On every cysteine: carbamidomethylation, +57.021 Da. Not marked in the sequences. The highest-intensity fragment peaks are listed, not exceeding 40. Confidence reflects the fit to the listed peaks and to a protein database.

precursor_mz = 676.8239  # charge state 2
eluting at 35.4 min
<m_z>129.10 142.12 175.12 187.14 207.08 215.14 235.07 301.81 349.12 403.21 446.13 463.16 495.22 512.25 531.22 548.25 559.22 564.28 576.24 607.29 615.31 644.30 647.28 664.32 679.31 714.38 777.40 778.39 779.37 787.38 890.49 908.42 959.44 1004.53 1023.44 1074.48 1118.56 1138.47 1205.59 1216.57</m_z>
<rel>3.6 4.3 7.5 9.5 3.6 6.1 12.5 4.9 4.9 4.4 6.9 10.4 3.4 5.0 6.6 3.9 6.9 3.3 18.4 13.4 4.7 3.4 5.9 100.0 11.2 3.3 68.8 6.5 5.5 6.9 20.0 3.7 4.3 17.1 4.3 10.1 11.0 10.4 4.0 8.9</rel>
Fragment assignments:
175.12	y(1) +R
403.21	y(3) +NN
607.29	y(5) +GF
664.32	y(6) +G
777.40	y(7) +I
890.49	y(8) +L
1004.53	y(9) +N
1118.56	y(10) +N
1205.59	y(11) +S
235.07	b(2) +M[Oxidation]S
349.12	b(3) +N
463.16	b(4) +N
576.24	b(5) +L
647.28	y(6)-NH3
446.13	b(4)-NH3
512.25	b(5)-CH4SO
559.22	b(5)-NH3
207.08	a(2)
548.25	a(5)
Peptide call: M[Oxidation]SNNLIGGFNNR (confidence 0.99)
Calculated monoisotopic mass: 1351.6303 Da; Precursor error: +2.2 ppm; Explained intensity: 72%; Backbone bonds with an ion: 9 of 11; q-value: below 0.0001; Order not fixed by the main ion series: G8-F9

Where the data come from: Derived from Sordaria macrospora. Conditions of this sample: strain: R19027 (wild type); genotype: wild type; genome: PRJNA391581; material: mycelium; time: 7 days; medium: BMM liquid medium; method: trypsin digestion, pH 8. Cleavage enzyme: trypsin.